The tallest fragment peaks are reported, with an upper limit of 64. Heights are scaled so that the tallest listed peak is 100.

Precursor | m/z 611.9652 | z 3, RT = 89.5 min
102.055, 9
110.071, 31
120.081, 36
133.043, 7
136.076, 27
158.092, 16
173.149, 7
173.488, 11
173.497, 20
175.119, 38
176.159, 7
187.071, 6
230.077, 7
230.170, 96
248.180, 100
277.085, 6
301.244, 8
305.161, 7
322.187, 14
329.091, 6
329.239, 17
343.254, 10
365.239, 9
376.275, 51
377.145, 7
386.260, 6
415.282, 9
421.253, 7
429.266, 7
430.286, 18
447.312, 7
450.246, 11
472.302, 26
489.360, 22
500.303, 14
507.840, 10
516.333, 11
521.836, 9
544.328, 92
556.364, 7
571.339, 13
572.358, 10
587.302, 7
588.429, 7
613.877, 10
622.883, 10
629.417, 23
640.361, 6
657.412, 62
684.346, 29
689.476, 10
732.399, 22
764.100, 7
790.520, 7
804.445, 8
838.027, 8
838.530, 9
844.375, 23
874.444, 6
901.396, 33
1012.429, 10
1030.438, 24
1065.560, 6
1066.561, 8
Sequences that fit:
  (tmt)-VTNLM(ox)EGC(cam)AYQFR 0.99
Chemical formula: C76[13C]4H125N20[15N]O24S2 | Calculated monoisotopic mass: 1832.8752 Da | Intensity explained: 54% | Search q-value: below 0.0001 | Observed mass: 1832.874 Da | Order taken from the database: A9-Y10
Assigned peaks:
m/z 230.170: cleaved tag
m/z 544.328: b3
m/z 657.412: b4
m/z 175.119: y1
m/z 120.081: imm(F)
m/z 901.396: y7
m/z 684.346: y5
m/z 136.076: imm(Y)
m/z 1030.438: y8
m/z 629.417: a4
m/z 844.375: y6
m/z 430.286: b2
m/z 329.239: b1
m/z 158.092: y1-NH3
m/z 322.187: y2
m/z 450.246: y3
m/z 516.333: a3
m/z 1012.429: y8-H2O
m/z 102.055: imm(E)
m/z 804.445: b5
m/z 301.244: a1
m/z 133.043: imm(C(cam))
m/z 305.161: y2-NH3
m/z 187.071: EG internal
m/z 277.085: M(ox)E internal

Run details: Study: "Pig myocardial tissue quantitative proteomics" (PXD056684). This sample is of Sus scrofa domesticus origin. Conditions of this sample: strain: Large White; material: myocardial tissue. The proteins had been digested by trypsin. Instrument and fragmentation method: Orbitrap Fusion, HCD.